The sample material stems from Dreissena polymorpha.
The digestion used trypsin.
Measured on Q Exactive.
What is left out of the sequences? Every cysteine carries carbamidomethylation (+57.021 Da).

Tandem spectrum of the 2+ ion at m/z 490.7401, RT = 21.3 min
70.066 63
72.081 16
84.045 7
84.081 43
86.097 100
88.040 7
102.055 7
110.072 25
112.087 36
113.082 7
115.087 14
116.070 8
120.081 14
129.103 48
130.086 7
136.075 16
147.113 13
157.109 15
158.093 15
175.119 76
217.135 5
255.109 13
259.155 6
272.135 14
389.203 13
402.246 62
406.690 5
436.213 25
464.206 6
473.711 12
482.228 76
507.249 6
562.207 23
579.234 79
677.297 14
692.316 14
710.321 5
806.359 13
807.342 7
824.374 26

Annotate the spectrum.
175.119  y1 +R
402.246  y3 +LN
677.297  y5 +CD
824.374  y6 +F
464.206  b3 +RFC
579.234  b4 +D
692.316  b5 +L
806.359  b6 +N
157.109  y1-H2O
158.093  y1-NH3
272.135  y2-NH3
807.342  y6-NH3
562.207  b4-NH3
436.213  a3
482.228  precursor-NH3^2
86.097  imm(L/I)
88.040  imm(D)
112.087  imm(R-NH3)
120.081  imm(F)

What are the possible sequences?
1) RFCDLNR (99%)

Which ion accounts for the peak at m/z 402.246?
m/z 402.246, ion y3, the last 3 residues (LNR), charge 1+.

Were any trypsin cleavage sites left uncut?
1, on the C-terminal side of R1.